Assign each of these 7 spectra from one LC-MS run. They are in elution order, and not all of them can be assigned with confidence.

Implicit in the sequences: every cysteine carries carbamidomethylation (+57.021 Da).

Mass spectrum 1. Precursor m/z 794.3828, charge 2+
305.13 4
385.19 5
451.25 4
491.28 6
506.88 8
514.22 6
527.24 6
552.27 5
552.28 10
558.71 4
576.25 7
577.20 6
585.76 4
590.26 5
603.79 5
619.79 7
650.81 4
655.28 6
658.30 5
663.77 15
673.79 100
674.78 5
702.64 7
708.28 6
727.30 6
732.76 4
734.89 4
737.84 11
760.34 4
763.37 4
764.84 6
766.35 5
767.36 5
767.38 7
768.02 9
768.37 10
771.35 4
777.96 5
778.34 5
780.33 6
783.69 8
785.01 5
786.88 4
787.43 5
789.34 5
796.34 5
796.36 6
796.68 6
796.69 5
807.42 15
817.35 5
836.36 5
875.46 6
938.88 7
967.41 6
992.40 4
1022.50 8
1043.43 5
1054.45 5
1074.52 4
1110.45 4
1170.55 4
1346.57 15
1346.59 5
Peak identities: nothing assigned
Best match: unidentified

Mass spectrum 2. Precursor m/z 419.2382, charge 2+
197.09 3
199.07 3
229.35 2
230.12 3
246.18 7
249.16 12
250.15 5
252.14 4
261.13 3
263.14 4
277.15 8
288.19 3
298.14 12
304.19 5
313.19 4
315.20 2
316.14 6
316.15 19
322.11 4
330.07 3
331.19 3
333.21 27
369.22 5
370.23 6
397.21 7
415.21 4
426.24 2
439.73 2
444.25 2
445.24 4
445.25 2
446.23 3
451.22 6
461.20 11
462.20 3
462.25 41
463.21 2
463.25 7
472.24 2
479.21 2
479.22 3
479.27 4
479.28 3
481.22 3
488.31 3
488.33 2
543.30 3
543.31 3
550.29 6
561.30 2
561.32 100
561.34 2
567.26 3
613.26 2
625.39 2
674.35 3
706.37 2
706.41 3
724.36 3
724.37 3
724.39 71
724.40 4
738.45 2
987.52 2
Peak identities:
246.18 → y2
333.21 → y3
462.25 → y4
561.32 → y5
724.39 → y6
277.15 → b2
315.20 → y3-H2O
543.31 → y5-H2O
706.37 → y6-H2O
249.16 → a2
263.14 → YV internal
298.14 → VES-H2O internal
316.15 → VES internal
479.21 → YVES internal
Best match: LYVESVK (strong, 95%)

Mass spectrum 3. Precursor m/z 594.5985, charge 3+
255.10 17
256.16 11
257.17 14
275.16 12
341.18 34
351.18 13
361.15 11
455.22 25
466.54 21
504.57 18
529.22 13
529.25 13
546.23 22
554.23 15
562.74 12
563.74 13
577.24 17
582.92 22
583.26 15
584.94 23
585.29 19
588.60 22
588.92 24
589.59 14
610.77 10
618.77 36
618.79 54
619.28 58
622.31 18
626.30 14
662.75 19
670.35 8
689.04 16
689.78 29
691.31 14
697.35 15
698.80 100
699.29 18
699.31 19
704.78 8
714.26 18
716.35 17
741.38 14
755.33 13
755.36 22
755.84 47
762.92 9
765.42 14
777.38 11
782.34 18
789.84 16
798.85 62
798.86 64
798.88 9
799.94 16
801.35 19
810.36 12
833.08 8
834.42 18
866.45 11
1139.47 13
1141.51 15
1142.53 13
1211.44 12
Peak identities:
618.79 → y9 2+
698.80 → y10 2+
755.33 → y11 2+
798.86 → y12 2+
546.23 → b5
689.78 → y10-H2O 2+
789.84 → y12-H2O 2+
255.10 → b3-H2O
588.60 → precursor-H2O 3+
588.92 → precursor-NH3 3+
Best match: GQSICPFCNHYDRK (weak, 60%) / something unlisted (weak, 40%)

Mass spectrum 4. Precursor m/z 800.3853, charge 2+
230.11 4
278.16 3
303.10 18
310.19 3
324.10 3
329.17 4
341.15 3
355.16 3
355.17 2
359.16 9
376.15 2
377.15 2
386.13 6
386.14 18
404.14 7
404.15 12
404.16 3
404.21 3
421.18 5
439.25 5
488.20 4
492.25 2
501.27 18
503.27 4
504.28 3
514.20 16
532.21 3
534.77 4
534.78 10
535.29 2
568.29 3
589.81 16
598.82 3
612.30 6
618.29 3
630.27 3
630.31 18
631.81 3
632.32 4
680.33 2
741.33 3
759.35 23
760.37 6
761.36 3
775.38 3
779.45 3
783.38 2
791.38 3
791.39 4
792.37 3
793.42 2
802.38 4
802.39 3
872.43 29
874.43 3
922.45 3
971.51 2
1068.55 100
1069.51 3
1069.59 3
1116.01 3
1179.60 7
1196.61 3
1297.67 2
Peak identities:
404.21 → y3
501.27 → y4
630.31 → y5
759.35 → y6
872.43 → y7
971.51 → y8
1068.55 → y9
534.78 → y9 2+
1196.61 → y10
598.82 → y10 2+
1297.67 → y11
303.10 → b2
404.15 → b3
532.21 → b4
612.30 → y5-H2O
741.33 → y6-H2O
1179.60 → y10-NH3
589.81 → y10-H2O 2+
386.14 → b3-H2O
514.20 → b4-H2O
376.15 → a3
791.38 → precursor-H2O 2+
230.11 → TQ internal
359.16 → ETQ internal
439.25 → PVIE internal
Best match: (ac)-METQPVIEEPQEK (very strong, 99%)

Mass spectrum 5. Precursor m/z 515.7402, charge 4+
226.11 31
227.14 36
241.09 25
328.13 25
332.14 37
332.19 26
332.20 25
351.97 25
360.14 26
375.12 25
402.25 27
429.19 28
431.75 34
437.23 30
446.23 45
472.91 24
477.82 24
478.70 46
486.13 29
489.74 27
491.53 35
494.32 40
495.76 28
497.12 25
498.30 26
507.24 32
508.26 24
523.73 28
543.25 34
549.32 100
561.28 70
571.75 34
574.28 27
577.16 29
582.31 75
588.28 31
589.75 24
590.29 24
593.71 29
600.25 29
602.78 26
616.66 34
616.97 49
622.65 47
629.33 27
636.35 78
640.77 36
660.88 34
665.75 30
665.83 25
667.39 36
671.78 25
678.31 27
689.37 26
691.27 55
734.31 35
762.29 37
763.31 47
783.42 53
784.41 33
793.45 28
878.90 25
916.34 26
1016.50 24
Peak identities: nothing assigned
Best match: no confident match

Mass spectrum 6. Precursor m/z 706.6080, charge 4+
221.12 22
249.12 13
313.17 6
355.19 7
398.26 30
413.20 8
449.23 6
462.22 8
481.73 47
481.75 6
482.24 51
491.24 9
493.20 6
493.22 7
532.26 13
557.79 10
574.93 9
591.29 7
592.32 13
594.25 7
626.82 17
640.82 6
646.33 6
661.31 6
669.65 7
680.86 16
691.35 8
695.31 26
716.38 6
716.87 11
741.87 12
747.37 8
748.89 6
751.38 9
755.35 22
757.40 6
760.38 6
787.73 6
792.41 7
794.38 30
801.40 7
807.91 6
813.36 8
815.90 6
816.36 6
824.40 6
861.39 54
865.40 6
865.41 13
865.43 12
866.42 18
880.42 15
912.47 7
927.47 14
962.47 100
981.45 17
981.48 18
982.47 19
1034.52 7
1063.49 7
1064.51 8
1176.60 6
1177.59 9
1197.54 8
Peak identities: nothing assigned
Best match: no confident match

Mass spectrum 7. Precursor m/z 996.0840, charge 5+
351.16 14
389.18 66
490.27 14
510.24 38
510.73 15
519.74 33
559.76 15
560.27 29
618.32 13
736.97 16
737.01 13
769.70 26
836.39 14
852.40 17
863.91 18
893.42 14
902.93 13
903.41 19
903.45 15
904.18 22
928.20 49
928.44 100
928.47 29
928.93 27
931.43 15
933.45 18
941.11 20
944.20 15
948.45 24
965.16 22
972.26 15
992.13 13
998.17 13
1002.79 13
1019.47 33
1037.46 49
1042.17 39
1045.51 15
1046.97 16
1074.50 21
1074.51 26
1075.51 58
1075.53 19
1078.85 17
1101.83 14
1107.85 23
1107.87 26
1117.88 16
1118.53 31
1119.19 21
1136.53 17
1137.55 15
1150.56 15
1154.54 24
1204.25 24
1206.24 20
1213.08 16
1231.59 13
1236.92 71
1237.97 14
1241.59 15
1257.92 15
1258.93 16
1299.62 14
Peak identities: nothing assigned
Best match: no reliable match

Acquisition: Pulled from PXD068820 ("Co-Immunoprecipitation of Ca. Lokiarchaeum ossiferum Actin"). The sample is from Candidatus Lokiarchaeum ossiferum. The study asks which proteins interact with the archaeal actin homologue (Lokiactin) in the Asgard archaeon Candidatus Lokiarchaeum ossiferum, as part of work on actin-dependent protrusion dynamics and crawling motility. Formaldehyde-crosslinked enrichment cultures were lysed, and Lokiactin complexes were immunoprecipitated with an anti-Lokiactin antibody, with IgG beads as the negative control, in replicate pull-downs. Experimental condition: material: formaldehyde-crosslinked cell lysate; treatment: IgG beads (control); extract: immunoprecipitation, on-bead digest. The proteins were cleaved with trypsin. Source instrument: timsTOF HT.